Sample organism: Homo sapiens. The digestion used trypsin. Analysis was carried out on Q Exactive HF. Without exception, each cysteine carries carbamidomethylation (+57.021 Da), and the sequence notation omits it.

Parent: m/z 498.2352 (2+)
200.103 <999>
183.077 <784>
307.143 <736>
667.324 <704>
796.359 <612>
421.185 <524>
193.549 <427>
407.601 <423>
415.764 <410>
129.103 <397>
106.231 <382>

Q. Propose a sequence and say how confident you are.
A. AQEFVNCK (prob. 99%)

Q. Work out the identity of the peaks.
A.
- y1-H2O+, 129.103
- b2-NH3+, 183.077
- b2+, 200.103
- y2+, 307.143
- y3+, 421.185
- y5+, 667.324
- y6+, 796.359

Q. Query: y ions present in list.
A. y2, y3, y5 and y6.

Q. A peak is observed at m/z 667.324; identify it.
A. The signal at m/z 667.324 is annotated y5+: the last 5 residues (FVNCK), charge 1+.

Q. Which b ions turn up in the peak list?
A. b2.